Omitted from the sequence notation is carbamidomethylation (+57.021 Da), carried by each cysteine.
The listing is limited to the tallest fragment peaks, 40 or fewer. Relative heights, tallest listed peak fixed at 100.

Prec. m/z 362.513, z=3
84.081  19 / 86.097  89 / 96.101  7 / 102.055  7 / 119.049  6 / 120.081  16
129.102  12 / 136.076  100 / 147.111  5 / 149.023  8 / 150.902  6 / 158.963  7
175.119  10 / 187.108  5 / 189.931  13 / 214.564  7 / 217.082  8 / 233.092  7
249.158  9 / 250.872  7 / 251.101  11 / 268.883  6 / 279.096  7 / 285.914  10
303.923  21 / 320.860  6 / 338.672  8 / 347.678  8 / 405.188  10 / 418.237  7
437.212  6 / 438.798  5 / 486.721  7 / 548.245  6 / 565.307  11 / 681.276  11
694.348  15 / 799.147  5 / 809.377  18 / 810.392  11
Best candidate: IYDEFRDK
Reliability: 0.99
Competing matches: -
Mods: none
Chemical formula: C49H72N12O16
Calculated mass: 1084.5189 Da
Matched intensity: 68%
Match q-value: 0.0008
From protein: aldehyde dehydrogenase (NAD(+)) (ASPBRDRAFT_50012, A0A1L9UZG1)
Position in protein: 291-298
Protein's organism: Aspergillus brasiliensis
Measured neutral mass: 1084.517 Da
Residues the ladder does not order: R6-D7
Labelled peaks:
* 84.08 = imm K-17
* 86.10 = imm L/I
* 102.06 = imm E
* 120.08 = imm F
* 129.10 = y(1)-18
* 136.08 = imm Y
* 147.11 = y(1)
* 249.16 = a(2)
* 251.10 = int(YD-28)
* 279.10 = int(YD)
* 338.67 = y(5)-18^2
* 347.68 = y(5)^2
* 405.19 = y(6)^2
* 418.24 = y(3)
* 486.72 = y(7)^2
* 548.25 = int(DEFR)
* 565.31 = y(4)
* 694.35 = y(5)
* 809.38 = y(6)

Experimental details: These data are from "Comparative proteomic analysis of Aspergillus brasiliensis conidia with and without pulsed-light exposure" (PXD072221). Sample: Aspergillus brasiliensis CBS 101740. Conditions of this sample: strain: CBS 101740; material: conidia; treatment: untreated control; dose: 0 J/cm2. The protein sample was treated with trypsin for digestion. Data were collected on Q Exactive HF.